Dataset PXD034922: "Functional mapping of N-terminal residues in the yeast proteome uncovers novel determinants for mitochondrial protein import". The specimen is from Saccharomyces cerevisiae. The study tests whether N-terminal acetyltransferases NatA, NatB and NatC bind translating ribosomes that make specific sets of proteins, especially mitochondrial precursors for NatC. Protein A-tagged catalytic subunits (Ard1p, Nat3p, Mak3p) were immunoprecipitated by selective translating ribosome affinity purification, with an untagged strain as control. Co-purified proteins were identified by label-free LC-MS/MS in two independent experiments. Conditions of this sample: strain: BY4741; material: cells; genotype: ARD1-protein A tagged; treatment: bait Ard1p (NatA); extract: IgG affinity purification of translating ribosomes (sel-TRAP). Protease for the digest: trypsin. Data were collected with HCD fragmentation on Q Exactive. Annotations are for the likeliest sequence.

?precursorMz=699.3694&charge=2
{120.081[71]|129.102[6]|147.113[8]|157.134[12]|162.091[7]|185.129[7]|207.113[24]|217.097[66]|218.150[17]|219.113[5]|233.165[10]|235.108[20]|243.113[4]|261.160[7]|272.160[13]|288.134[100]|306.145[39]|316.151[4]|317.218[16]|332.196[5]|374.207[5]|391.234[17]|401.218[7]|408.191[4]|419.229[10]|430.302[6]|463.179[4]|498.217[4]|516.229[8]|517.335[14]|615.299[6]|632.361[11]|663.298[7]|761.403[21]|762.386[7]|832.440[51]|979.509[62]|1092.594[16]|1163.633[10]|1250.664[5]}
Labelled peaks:
y1 +K 147.113
y2 +A 218.150
y3 +V 317.218
y4 +L 430.302
y5 +S 517.335
y6 +D 632.361
y7 +E 761.403
y8 +A 832.440
y9 +F 979.509
y10 +L 1092.594
y11 +A 1163.633
y12 +S 1250.664
b2 +FS 235.108
b3 +A 306.145
b4 +L 419.229
y1-18 129.102
b2-18 217.097
b3-18 288.134
b4-18 401.218
a2 207.113
a4 391.234
internal AL-28 157.134
internal AL 185.129
internal FA 219.113
internal LF-28 233.165
internal LF 261.160
internal SAL 272.160
internal DSL 316.151
internal ALF 332.196
internal FAED 463.179
F immonium 120.081
Potential peptides:
1. FSALFAEDSLVAK | very strong, 99%
Elemental formula: C65H100N14O20
Mass error: +0.3 ppm
Bonds covered: 12 of 12
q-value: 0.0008
Measured neutral mass: 1396.724 Da
Order taken from the database: none